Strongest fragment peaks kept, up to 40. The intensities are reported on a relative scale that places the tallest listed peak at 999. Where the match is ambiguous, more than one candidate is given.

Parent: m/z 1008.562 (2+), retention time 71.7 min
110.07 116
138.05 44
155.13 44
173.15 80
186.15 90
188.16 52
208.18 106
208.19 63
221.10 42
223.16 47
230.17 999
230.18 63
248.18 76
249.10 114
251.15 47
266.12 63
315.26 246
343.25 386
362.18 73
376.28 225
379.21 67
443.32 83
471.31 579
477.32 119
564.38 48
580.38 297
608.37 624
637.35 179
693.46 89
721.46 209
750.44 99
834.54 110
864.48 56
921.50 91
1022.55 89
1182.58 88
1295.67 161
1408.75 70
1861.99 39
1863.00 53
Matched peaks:
- 110.07: imm H
- 223.16: int. HI-CO
- 230.17: whole tag
- 251.15: int. HI
- 266.12: int. QH
- 315.26: a1
- 343.25: b1
- 376.28: y1
- 379.21: int. QHI
- 443.32: a2
- 471.31: b2
- 477.32: y2
- 580.38: a3
- 608.37: b3
- 637.35: y3
- 693.46: a4
- 721.46: b4
- 750.44: y4
- 834.54: b5
- 864.48: y5
- 921.50: y6
- 1022.55: y7
- 1182.58: y8
- 1295.67: y9
- 1408.75: y10
Match: (+229.16)-IQHILC(+57.02)TGNLC(+57.02)TK(+229.16) (confidence 99%)
Modifications: a TMT 6/10/11-plex tag on the N-terminus, carbamidomethylation on C6, carbamidomethylation on C11 and a TMT 6/10/11-plex tag on K13
Monoisotopic mass: 2015.1062 Da
Share of listed intensity explained: 84%
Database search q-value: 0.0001
Protein match: Vacuolar protein sorting-associated protein 29 (VPS29, Q9UBQ0)
Measured neutral mass: 2015.109 Da
Order taken from the database: none

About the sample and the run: Biological source: Homo sapiens. Sample details: run type: fraction series; material: cells; fraction: 8. Digest: trypsin. Instrument: Q Exactive HF, HCD.